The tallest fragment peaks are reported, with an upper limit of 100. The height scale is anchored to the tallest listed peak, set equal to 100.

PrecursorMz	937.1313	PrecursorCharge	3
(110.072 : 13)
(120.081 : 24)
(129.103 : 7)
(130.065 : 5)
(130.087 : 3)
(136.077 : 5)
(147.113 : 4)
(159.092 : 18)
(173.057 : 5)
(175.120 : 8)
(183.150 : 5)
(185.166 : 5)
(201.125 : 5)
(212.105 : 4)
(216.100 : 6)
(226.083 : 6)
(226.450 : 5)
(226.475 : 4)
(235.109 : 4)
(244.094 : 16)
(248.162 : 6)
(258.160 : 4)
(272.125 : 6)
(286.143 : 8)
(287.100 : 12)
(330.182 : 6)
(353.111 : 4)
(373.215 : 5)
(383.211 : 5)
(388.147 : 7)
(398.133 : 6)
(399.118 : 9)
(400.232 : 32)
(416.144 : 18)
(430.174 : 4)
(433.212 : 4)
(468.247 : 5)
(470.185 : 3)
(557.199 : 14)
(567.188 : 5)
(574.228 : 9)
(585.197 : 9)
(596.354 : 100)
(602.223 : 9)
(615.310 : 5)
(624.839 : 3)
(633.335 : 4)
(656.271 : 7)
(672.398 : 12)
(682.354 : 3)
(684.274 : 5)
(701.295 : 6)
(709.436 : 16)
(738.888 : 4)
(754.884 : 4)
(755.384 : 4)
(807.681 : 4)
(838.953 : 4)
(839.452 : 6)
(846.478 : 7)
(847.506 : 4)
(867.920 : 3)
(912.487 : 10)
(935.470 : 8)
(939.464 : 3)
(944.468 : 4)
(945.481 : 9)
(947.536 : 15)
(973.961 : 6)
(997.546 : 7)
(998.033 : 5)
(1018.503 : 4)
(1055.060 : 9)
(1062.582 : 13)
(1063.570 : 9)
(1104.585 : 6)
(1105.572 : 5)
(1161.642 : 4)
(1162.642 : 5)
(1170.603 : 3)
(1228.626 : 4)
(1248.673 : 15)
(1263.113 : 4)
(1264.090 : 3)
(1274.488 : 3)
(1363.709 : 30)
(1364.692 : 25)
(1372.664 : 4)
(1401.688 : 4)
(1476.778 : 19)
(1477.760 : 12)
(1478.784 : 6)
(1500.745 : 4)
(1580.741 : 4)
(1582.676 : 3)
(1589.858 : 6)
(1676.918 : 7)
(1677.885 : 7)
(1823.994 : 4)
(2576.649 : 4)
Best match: GDNEWVDGIFSLIDSVDTHIPVPQR
Reliability: near certain, 99%
Mods: none
Chemical formula: C125H189N33O41
Monoisotopic mass: 2808.3719 Da
Precursor mass error: +0.1 ppm
Share of listed intensity explained: 65%
Cleavages seen: 19 of 24
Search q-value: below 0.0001
Measured neutral mass: 2808.372 Da
Fragment ions: y1 = 175.12 | y3 = 400.23 | y5 = 596.35 | y6 = 709.44 | y8 = 947.54 | y9 = 1062.58 | y10 = 1161.64 | y11 = 1248.67 | y11 2+ = 624.84 | y12 = 1363.71 | y12 2+ = 682.35 | y13 = 1476.78 | y13 2+ = 738.89 | y14 = 1589.86 | y15 = 1676.92 | y15 2+ = 838.95 | y16 = 1823.99 | y16 2+ = 912.49 | y18 2+ = 997.55 | y19 2+ = 1055.06 | y20 2+ = 1104.59 | b2 = 173.06 | b3 = 287.10 | b4 = 416.14 | b5 = 602.22 | b6 = 701.30 | y3-NH3 = 383.21 | b4-H2O = 398.13 | b4-NH3 = 399.12 | b5-NH3 = 585.20 | b6-NH3 = 684.27 | a4 = 388.15 | a5 = 574.23 | int(SL) = 201.13 | int(NE-CO) = 216.10 | int(NE-H2O) = 226.08 | int(FS) = 235.11 | int(NE) = 244.09 | int(VDG) = 272.13 | int(DGI) = 286.14 | int(NEW) = 430.17 | int(DGIF) = 433.21 | immonium H = 110.07 | immonium F = 120.08 | immonium W = 159.09 | y15 2+ 13C = 839.45 | y10 13C = 1162.64

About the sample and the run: Digestion protease: trypsin. Note that fragmentation was by HCD.